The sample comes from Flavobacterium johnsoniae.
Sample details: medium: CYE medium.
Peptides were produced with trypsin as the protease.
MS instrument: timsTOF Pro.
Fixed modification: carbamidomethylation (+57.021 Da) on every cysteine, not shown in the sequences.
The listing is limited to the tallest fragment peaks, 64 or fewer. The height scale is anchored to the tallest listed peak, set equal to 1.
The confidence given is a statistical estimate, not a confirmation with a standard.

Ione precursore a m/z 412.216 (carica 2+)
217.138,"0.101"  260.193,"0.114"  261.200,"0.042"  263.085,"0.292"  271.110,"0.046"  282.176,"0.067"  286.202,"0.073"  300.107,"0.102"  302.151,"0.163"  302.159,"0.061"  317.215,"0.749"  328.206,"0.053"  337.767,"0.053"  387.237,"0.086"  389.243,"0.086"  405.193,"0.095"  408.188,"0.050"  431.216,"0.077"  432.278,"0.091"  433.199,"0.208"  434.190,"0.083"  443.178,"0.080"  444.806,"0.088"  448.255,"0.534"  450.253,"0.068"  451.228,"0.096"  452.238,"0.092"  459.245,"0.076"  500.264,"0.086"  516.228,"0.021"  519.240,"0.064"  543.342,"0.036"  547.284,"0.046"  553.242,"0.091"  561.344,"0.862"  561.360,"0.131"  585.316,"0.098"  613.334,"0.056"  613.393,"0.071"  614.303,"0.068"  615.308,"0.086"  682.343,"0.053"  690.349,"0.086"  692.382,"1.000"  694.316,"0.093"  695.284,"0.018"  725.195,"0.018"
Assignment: MMLMGLK
Chance of being right: 0.99
Modifications: none | Calculated mass: 822.4166 Da | Backbone bonds with an ion: 5 of 6 | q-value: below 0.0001 | Order not shown by the fragments: L6-K7
Peak annotations:
y2	260.193
b2	263.085
internal LMG	302.151
y3	317.215
y4	448.255
y5	561.344
y6	692.382